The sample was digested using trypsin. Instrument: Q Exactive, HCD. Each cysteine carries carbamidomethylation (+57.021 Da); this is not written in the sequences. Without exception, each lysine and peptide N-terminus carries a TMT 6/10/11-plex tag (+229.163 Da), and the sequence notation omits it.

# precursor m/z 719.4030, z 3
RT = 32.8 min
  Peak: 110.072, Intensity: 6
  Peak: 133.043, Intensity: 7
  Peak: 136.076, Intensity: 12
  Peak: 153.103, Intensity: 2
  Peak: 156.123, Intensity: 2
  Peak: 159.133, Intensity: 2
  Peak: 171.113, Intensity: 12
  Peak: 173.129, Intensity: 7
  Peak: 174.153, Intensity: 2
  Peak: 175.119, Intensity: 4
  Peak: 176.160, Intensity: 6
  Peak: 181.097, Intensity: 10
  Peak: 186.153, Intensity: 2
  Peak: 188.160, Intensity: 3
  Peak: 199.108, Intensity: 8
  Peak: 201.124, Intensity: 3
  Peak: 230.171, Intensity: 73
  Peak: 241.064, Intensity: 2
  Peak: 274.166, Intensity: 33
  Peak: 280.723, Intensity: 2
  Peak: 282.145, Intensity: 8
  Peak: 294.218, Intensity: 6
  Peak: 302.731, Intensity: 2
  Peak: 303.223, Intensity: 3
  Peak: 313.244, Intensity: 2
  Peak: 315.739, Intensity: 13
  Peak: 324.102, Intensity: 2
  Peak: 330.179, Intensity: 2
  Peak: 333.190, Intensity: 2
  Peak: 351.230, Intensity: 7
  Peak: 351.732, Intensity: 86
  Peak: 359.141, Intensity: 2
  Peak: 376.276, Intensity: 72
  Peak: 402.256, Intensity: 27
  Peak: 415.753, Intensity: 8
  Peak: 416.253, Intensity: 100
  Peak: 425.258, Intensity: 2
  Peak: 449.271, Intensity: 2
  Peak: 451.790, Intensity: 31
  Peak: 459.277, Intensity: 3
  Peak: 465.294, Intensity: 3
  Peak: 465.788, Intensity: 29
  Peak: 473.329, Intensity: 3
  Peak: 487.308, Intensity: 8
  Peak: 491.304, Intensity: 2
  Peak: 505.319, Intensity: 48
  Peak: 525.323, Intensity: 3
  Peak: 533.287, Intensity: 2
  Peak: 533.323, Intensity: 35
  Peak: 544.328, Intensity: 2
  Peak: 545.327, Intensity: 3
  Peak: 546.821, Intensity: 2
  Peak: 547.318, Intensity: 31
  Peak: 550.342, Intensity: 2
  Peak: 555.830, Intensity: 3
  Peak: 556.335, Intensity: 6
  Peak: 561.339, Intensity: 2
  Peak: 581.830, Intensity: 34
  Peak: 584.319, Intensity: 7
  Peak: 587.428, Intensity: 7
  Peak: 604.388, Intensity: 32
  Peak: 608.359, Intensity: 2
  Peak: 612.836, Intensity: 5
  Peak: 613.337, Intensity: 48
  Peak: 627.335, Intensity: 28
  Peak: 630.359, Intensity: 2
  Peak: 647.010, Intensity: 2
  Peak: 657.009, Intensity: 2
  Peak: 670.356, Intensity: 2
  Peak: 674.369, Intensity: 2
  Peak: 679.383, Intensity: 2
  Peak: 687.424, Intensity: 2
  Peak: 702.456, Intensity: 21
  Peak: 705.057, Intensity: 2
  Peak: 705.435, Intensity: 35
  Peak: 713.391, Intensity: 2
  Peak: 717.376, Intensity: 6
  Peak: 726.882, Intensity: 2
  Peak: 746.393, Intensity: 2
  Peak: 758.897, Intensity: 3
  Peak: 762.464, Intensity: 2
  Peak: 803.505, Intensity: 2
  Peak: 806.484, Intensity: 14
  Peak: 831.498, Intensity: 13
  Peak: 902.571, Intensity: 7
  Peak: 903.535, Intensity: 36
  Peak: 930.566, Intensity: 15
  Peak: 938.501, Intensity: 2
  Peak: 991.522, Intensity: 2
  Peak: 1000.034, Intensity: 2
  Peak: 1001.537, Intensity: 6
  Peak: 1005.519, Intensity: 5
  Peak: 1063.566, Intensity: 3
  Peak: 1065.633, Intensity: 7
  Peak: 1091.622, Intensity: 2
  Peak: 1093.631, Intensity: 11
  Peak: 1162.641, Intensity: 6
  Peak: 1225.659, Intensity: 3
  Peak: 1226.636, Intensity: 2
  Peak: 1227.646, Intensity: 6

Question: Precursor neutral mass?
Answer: 2155.187 Da, from (m/z − 1.00728) × 3.

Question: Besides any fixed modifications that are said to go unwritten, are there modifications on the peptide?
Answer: Yes. Present: deamidation on N2.

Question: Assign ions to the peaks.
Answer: y1 +K (376.276), y2 +E (505.319), y3 +V (604.388), y4 +T (705.435), y5 +T (806.484), y6 +P (903.535), y7 +C (1063.566), y8 +Y (1226.636), b1 +K (587.428), b1^2 (294.218), b2 +N(+0.98) (702.456), b2^2 (351.732), b3 +E (831.498), b3^2 (416.253), b4 +V (930.566), b4^2 (465.788), b5 +Y (1093.631), b5^2 (547.318), b6^2 +C (627.335), y2-18 (487.308), y4-18 (687.424), b8-18^2 (717.376), a3 (803.505), a4 (902.571), a5 (1065.633), precursor-18^3 (713.391), internal PT-28 (171.113), internal TV-28 (173.129), internal PT-18 (181.097), internal PT (199.108), internal TV (201.124), internal YC (324.102), internal CPT (359.141), imm(C(cam)) (133.043), imm(Y) (136.076), whole tag (230.171)

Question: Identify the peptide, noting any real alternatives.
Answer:
  KN(+0.98)EVYCPTTVEK 99%

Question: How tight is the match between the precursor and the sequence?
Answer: We calculate m/z 719.4007, so the error is +3.2 ppm.

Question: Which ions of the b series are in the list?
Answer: b1, b2, b3, b4, b5 and b6.

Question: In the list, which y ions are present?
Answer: y1, y2, y3, y4, y5, y6, y7 and y8.

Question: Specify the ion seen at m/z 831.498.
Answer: It is b3 at m/z 831.498: the first 3 residues (KNE), charge 1+.